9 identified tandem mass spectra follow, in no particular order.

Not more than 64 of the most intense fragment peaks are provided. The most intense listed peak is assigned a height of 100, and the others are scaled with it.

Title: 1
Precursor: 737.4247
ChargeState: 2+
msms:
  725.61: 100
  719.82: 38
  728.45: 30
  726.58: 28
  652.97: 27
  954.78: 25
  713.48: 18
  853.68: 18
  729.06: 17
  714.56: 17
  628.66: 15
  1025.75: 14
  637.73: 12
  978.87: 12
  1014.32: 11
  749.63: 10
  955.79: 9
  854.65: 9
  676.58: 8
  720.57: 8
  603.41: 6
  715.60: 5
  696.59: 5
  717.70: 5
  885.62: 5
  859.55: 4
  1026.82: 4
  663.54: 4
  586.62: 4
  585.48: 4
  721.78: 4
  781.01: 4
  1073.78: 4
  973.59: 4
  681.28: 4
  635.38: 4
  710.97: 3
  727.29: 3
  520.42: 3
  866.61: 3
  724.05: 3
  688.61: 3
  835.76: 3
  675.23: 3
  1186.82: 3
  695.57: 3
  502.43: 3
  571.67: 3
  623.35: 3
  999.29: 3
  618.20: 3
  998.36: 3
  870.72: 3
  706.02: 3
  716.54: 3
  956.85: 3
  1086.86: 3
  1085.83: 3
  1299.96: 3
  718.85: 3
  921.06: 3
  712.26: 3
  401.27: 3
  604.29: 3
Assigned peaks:
b5-18 502.43
b5 520.42
y5 571.67
b6-18 603.41
b6-18 M+1 604.29
y6 628.66
y12(2+) 637.73
y7 725.61
y7 M+1 726.58
precursor-18(2+) 728.45
b7 749.63
y8 853.68
y8 M+1 854.65
b9-18 885.62
y9 954.78
y9 M+1 955.79
y10 1025.75
y10 M+1 1026.82
b11 1073.78
b12 1186.82
b13 1299.96
Candidate: ISTFATQPGGLILR [99%]
Theoretical neutral mass: 1472.8351 Da
Explained intensity: 53%
Bonds covered: 10 of 13

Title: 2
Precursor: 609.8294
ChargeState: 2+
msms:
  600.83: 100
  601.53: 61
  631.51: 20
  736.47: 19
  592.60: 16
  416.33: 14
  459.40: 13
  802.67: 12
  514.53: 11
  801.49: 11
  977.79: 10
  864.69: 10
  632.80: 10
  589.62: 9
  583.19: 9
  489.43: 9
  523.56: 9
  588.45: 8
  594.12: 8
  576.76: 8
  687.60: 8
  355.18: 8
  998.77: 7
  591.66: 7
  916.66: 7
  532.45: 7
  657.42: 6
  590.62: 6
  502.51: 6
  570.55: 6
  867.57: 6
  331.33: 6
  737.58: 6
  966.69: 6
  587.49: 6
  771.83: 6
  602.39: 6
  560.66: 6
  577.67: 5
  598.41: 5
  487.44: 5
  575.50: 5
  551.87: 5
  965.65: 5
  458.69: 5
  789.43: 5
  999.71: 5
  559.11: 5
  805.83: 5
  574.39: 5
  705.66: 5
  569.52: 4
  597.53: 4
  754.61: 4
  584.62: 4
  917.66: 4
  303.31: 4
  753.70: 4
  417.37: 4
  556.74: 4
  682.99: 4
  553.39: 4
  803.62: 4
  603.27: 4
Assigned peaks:
y3 303.31
y9(2+) 489.43
y5 502.51
b5-17 553.39
b5 570.55
precursor-18(2+) 600.83
y6-18 631.51
y7 736.47
y7 M+1 737.58
y8 864.69
b8 916.66
b8 M+1 917.66
y9 977.79
b9-17 998.77
b9-17 M+1 999.71
Candidate: QILQSM[Oxidation]AQVGK [98%]
Theoretical neutral mass: 1217.6438 Da
Explained intensity: 36%
Bonds covered: 6 of 10

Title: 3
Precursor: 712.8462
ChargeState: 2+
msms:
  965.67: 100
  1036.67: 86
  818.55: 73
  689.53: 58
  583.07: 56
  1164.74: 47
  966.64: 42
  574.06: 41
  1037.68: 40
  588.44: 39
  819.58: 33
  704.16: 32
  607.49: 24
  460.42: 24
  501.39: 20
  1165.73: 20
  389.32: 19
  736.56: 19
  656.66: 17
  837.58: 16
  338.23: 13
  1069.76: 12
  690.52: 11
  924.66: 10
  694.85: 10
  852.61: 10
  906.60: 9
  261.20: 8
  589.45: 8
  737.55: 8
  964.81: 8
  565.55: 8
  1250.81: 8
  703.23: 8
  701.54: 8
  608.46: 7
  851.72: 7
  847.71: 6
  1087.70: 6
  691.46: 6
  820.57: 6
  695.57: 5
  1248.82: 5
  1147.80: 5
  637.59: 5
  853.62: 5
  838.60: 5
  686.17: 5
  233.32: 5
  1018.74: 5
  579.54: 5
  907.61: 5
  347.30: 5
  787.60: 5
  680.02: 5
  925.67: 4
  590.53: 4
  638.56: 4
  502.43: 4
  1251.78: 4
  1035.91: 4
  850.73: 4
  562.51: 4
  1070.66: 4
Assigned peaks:
a2 233.32
b2 261.20
y2 338.23
b3 389.32
b4 460.42
y3 501.39
y3 M+1 502.43
y9-18(2+) 574.06
a5 579.54
y9(2+) 583.07
y4 588.44
b5 607.49
b5 M+1 608.46
y10(2+) 656.66
y5 689.53
y5 M+1 690.52
precursor-18(2+) 704.16
b6 736.56
b6 M+1 737.55
y6 818.55
y6 M+1 819.58
b7 837.58
b7 M+1 838.60
b8-18 906.60
b8 924.66
b8 M+1 925.67
y7 965.67
y7 M+1 966.64
y8-18 1018.74
y8 1036.67
y8 M+1 1037.68
b9-18 1069.76
b9 1087.70
y9 1164.74
y9 M+1 1165.73
b10 1250.81
b10 M+1 1251.78
Candidate: IFQAFETSYYR [99%]
Theoretical neutral mass: 1423.6772 Da
Explained intensity: 85%
Bonds covered: 10 of 10

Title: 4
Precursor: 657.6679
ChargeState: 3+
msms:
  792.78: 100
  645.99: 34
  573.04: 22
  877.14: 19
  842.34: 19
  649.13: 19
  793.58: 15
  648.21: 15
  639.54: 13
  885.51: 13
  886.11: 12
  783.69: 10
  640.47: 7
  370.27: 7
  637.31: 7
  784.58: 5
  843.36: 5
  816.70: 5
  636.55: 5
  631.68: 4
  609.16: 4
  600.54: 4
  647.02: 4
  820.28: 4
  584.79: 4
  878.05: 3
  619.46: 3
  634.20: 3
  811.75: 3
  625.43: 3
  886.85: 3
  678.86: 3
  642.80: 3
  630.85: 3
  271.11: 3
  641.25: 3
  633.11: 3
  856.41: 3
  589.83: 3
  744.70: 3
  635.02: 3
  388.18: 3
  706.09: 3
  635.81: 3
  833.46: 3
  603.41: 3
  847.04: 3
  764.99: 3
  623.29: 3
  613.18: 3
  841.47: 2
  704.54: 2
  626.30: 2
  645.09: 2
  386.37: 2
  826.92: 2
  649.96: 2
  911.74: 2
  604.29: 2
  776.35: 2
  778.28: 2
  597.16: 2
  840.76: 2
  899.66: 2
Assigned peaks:
y6 631.68
y15-18(2+) 783.69
y15(2+) 792.78
y8 816.70
y16(2+) 842.34
y17(2+) 885.51
Candidate: NSSVPVKEEGQGQNLAASR [99%]
Theoretical neutral mass: 1969.9817 Da
Explained intensity: 33%
Bonds covered: 5 of 18

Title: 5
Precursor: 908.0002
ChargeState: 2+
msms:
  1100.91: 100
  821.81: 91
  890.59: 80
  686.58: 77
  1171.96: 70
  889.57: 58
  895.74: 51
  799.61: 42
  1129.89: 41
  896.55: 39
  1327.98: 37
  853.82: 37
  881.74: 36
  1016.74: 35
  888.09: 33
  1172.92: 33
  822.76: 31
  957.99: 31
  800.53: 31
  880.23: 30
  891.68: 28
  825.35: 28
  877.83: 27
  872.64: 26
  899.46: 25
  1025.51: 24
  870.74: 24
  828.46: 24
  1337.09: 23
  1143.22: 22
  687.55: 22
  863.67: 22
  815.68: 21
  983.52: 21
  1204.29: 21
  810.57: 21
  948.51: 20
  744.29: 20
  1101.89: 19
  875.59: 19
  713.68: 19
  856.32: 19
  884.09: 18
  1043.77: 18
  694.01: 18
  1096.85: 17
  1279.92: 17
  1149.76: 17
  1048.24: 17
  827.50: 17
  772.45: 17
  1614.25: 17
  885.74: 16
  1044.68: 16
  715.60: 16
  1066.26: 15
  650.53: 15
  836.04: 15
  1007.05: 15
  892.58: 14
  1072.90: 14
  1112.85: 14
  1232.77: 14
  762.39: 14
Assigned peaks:
y6 686.58
b7 715.60
b8 772.45
y7 799.61
b9-18 885.74
precursor-18(2+) 899.46
b10 1016.74
y9 1043.77
y10 1100.91
y10 M+1 1101.89
b11 1129.89
y11 1171.96
y11 M+1 1172.92
y13 1327.98
Candidate: WAMVGVAGMLIPEVLTK [90%]
Theoretical neutral mass: 1813.9834 Da
Explained intensity: 30%
Bonds covered: 6 of 16

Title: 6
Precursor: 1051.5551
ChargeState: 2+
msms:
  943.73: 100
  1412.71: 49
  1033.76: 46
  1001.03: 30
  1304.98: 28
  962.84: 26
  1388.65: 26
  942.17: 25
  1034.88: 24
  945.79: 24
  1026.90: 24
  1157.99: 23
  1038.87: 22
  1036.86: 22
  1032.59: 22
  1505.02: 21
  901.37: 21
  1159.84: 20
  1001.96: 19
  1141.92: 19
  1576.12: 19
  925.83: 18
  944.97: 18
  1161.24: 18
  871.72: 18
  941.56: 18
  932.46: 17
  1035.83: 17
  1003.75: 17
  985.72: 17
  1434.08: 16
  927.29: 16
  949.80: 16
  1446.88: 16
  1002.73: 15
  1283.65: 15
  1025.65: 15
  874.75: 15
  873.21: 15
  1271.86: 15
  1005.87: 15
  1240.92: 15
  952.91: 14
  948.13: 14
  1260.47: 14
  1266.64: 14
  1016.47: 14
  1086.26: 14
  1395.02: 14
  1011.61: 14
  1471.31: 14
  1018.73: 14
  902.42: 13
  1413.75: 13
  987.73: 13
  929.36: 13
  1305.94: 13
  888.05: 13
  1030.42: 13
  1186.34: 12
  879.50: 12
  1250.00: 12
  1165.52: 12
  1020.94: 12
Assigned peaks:
y9 943.73
b10 945.79
y11 1157.99
b12 1159.84
y12 1304.98
y12 M+1 1305.94
y13 1434.08
y14 1505.02
y15 1576.12
Candidate: LEGGAVAAEFLTPTGLEEGIK [90%]
Theoretical neutral mass: 2101.0943 Da
Explained intensity: 21%
Bonds covered: 6 of 20

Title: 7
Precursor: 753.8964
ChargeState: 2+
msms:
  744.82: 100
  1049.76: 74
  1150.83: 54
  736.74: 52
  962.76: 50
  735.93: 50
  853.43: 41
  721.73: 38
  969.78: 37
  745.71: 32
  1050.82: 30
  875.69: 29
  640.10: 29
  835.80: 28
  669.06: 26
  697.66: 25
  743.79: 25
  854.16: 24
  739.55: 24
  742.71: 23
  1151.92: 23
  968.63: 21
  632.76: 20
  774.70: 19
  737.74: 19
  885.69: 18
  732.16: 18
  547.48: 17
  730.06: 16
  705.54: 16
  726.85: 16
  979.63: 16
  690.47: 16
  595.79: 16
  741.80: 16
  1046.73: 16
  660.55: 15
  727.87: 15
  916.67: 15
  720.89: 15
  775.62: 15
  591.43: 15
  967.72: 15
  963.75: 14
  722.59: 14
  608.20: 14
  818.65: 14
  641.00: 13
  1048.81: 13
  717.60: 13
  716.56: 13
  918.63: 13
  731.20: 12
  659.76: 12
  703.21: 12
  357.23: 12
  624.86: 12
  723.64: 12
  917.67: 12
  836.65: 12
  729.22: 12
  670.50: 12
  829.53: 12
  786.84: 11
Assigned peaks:
y5 547.48
y6 660.55
y12(2+) 669.06
y13(2+) 697.66
precursor-18(2+) 744.82
y7 774.70
b8-18 829.53
y8 875.69
y9 962.76
y9 M+1 963.75
y10 1049.76
y10 M+1 1050.82
y11 1150.83
y11 M+1 1151.92
Candidate: LGWTSSTNLSEALK [99%]
Theoretical neutral mass: 1505.7726 Da
Explained intensity: 34%
Bonds covered: 9 of 13

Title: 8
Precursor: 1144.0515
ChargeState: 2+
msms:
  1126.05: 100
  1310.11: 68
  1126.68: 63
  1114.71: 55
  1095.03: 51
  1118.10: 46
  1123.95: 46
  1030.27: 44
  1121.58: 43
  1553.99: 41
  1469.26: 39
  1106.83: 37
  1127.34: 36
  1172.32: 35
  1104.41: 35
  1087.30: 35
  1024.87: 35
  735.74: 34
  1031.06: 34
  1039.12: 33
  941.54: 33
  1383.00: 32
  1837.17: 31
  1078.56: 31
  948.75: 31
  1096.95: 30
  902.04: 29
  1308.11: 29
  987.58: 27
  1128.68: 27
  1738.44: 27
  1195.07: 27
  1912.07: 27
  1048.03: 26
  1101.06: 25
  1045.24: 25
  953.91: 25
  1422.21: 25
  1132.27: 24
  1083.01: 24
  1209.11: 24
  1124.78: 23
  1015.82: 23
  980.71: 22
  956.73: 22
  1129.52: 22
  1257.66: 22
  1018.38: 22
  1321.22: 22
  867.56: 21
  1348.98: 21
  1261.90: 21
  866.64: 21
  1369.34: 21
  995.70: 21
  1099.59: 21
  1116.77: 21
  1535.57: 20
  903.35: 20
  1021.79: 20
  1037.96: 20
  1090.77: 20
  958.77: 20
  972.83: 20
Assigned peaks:
y6 735.74
y7 866.64
y17-18(2+) 953.91
y8 995.70
y9 1123.95
y9 M+1 1124.78
y11 1310.11
y13 1553.99
b17 1837.17
Candidate: SYIVSALDESVQEMNAVFER [90%]
Theoretical neutral mass: 2286.0838 Da
Explained intensity: 16%
Bonds covered: 7 of 19

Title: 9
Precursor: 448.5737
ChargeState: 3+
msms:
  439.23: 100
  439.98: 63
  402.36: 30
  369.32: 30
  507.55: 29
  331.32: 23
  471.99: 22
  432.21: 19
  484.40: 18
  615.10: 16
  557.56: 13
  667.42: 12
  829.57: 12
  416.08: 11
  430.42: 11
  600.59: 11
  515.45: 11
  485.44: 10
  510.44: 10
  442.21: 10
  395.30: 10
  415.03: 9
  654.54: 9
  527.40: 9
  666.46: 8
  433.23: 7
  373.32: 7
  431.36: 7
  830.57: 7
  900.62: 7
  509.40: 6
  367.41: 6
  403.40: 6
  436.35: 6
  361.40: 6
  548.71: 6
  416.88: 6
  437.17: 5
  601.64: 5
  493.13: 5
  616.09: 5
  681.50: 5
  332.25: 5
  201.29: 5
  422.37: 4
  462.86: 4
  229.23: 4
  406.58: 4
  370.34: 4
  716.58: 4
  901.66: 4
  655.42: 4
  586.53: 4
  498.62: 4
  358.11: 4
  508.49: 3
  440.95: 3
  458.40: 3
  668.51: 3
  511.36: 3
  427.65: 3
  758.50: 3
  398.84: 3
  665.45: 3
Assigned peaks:
y3 331.32
y4 402.36
y4 M+1 403.40
b8(2+) 471.99
b9(2+) 507.55
y5 515.45
y6 586.53
b6 758.50
b7 829.57
b7 M+1 830.57
Candidate: INHEYTAIAGVR [90%]
Theoretical neutral mass: 1342.6993 Da
Explained intensity: 21%
Bonds covered: 4 of 11

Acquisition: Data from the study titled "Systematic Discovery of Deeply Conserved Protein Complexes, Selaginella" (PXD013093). Origin (species): Selaginella moellendorffii. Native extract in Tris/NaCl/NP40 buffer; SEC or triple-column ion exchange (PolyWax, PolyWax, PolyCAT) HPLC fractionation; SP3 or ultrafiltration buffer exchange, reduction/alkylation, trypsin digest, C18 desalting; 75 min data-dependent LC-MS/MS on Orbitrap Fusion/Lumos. Protease used: trypsin. Which instrument? Orbitrap Fusion Lumos. Low-resolution MS/MS; allow 0.5 m/z on fragment masses.